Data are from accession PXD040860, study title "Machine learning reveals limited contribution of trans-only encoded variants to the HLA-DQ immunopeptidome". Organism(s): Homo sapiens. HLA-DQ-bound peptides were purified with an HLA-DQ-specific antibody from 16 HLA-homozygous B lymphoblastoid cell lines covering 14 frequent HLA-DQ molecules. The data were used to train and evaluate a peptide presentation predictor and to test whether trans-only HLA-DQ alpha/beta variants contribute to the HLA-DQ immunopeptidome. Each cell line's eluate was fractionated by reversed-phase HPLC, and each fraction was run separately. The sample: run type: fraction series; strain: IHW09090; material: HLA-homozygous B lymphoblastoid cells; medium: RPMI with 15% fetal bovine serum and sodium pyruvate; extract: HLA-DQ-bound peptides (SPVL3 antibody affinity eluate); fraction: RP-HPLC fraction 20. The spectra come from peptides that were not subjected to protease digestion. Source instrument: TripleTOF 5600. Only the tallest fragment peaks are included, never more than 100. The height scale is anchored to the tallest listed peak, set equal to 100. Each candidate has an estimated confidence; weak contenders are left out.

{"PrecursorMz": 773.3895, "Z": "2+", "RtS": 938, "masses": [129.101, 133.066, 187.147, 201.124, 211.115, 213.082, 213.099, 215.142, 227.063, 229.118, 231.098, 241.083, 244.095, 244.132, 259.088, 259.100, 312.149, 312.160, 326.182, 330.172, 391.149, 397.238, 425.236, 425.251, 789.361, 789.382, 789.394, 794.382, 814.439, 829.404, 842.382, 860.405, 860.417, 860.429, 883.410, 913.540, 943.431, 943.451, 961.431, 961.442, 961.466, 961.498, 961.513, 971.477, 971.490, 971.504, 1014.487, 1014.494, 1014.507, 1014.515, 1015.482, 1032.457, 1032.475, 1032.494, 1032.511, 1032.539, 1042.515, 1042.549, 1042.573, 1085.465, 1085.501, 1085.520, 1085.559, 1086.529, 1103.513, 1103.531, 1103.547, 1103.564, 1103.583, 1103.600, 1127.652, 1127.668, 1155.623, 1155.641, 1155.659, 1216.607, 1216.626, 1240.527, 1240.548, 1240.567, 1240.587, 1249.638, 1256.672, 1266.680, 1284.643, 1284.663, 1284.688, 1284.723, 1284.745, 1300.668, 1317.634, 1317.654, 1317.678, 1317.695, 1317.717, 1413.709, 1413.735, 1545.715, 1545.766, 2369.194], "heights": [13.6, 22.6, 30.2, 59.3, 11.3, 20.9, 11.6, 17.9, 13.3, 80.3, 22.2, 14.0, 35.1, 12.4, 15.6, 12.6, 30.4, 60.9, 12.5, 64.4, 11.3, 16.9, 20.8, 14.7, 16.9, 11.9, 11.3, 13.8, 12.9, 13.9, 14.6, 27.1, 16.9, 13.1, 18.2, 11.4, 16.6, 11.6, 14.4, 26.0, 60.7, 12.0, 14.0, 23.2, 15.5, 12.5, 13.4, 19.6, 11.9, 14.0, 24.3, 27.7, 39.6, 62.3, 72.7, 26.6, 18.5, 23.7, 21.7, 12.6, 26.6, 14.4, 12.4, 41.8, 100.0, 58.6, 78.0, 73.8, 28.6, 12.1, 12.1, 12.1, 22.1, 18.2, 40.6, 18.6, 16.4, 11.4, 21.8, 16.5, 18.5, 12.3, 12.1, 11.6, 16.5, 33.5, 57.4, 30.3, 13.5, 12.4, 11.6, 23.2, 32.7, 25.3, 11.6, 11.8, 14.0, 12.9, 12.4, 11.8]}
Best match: VETIAATAREIEEN, near certain, 99%
Intensity explained: 35%
Cleavages seen: 11 of 13
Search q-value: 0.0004
Taxon: Homo sapiens
Measured neutral mass: 1544.764 Da
Marked peaks: 391.149 y3; 789.382 y6; 860.405 y7; 961.466 y8; 1032.494 y9; 1103.531 y10; 1216.626 y11; 1317.654 y12; 229.118 b2; 330.172 b3; 1042.549 b10; 1155.641 b11; 1284.688 b12; 1413.735 b13; 244.095 y2-H2O; 943.451 y8-H2O; 1014.487 y9-H2O; 1015.482 y9-NH3; 1085.520 y10-H2O; 1086.529 y10-NH3; 1300.668 y12-NH3; 312.160 b3-H2O; 425.236 b4-H2O; 1266.680 b12-H2O; 201.124 a2; 1127.652 a11; 244.132 int(AAT)